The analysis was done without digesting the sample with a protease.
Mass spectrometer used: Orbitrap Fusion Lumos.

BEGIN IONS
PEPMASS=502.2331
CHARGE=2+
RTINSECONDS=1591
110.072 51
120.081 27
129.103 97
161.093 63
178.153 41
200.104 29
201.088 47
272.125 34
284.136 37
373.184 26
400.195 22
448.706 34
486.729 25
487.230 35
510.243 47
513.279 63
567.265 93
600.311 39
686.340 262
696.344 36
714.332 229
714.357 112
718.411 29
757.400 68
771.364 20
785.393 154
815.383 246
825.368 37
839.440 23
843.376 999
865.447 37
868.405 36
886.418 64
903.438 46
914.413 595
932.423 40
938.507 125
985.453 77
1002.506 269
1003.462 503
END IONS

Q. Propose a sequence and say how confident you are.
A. SERHGFEAA
Assignment confidence: high
Competing matches: -

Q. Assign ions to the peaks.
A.
843.376  b7+
914.413  b8+
1003.462  p+
686.340  a6+
815.383  a7+
714.332  b6+
567.265  b5+
886.418  a8+
161.093  y2+
110.072  imm(H)
510.243  b4+
201.088  int EA
284.136  b5++
825.368  b7-H2O+
448.706  b8-H2O++
272.125  y3-H2O+
120.081  imm(F)
373.184  b3+

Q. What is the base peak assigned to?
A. The m/z 843.376 peak is b7+, meaning the first 7 residues (SERHGFE), charge 1+.